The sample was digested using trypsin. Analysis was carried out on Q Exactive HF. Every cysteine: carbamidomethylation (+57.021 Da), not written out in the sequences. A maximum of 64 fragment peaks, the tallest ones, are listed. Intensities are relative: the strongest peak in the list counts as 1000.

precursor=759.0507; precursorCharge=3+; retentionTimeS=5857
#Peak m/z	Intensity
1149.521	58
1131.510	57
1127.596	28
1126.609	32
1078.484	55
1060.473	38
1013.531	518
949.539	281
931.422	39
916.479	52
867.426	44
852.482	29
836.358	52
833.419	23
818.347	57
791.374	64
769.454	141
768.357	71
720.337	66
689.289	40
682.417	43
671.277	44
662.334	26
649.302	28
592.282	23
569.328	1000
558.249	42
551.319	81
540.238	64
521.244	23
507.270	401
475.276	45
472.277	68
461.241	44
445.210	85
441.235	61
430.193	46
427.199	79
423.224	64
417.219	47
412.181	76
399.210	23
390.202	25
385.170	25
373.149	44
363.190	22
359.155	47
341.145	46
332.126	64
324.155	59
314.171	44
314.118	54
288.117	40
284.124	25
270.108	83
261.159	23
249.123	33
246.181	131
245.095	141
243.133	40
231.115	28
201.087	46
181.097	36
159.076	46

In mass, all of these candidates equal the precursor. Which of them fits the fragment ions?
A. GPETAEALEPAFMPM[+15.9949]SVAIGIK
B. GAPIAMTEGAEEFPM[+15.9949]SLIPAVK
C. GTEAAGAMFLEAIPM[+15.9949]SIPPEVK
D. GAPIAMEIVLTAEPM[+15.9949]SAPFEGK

Candidate C. Matched b and y fragment ions: 2 for A, 1 for B, 18 for C and 0 for D.

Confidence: 0.99
Peak assignments: b2 at 159.076, internal EA at 201.087, internal LE at 243.133, internal PM[+15.9949] at 245.095, y2 at 246.181, internal FL at 261.159, b3-H2O at 270.108, b3 at 288.117, internal PM[+15.9949]S-H2O at 314.118, internal LEA at 314.171, internal PPE at 324.155, internal PM[+15.9949]S at 332.126, b4-H2O at 341.145, b4 at 359.155, internal FLE at 390.202, b5-H2O at 412.181, internal PPEV at 423.224, b5 at 430.193, internal IPM[+15.9949]S at 445.210, internal FLEA at 461.241, y4 at 472.277, y9(2+) at 507.270, internal MFLE at 521.244, b7-H2O at 540.238, y5-H2O at 551.319, b7 at 558.249, y5 at 569.328, b8-H2O at 671.277, y6 at 682.417, b8 at 689.289, y7 at 769.454, b9-H2O at 818.347, b9 at 836.358, y8-CH4SO at 852.482, y8 at 916.479, b10-H2O at 931.422, y9-CH4SO at 949.539, y9 at 1013.531, b11-H2O at 1060.473, b11 at 1078.484, y10 at 1126.609, b12-H2O at 1131.510, b12 at 1149.521